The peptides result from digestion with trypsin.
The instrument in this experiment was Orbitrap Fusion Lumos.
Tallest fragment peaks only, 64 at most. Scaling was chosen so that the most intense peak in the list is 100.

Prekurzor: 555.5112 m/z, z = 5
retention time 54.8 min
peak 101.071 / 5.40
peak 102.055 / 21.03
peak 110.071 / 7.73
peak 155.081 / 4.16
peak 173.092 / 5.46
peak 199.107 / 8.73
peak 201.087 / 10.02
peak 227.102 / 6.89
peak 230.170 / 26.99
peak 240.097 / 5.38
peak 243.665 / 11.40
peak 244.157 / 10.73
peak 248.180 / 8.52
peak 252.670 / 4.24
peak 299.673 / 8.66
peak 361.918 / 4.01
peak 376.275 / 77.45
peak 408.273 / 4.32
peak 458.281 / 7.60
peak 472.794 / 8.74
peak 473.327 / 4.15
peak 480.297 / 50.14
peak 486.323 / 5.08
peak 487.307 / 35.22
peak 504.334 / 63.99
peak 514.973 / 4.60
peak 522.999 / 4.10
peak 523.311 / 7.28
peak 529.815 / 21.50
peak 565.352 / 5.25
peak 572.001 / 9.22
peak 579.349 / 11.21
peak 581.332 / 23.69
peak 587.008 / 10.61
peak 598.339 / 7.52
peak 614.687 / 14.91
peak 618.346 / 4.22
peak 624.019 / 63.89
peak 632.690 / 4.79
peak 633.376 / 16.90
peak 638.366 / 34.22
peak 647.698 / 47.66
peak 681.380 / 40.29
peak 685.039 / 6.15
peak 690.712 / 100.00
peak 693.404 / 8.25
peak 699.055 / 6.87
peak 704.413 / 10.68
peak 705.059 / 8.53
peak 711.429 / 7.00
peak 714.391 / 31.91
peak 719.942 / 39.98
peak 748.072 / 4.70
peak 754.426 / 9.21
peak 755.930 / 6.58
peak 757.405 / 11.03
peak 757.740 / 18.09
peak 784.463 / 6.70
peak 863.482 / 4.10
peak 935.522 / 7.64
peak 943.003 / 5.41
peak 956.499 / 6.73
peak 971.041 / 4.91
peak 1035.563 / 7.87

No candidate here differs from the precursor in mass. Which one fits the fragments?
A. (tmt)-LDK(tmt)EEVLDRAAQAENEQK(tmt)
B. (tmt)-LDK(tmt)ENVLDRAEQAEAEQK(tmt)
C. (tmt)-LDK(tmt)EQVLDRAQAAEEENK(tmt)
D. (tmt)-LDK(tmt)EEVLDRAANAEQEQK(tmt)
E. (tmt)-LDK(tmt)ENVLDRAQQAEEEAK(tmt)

Option B. Count the b and y ions that match: 9 for A, 20 for B, 4 for C, 9 for D and 7 for E.

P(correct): 99%
Ion assignments: y1 (376.28), y2 (504.33), y2++ (252.67), y3 (633.38), y4 (704.41), b2 (458.28), b3++ (408.27), b4++ (472.79), b5++ (529.82), b6++ (579.35), b8++ (693.40), b11+++ (581.33), b12++ (935.52), b12+++ (624.02), b13++ (971.04), b13+++ (647.70), b14++ (1035.56), b14+++ (690.71), b15+++ (714.39), b16+++ (757.41), y2-H2O (486.32), y2-NH3 (487.31), y2-NH3++ (244.16), internal-AE-CO (173.09), internal-AE (201.09), imm(Q) (101.07), imm(E) (102.06), tag ion (230.17), b16+++ iso1 (757.74)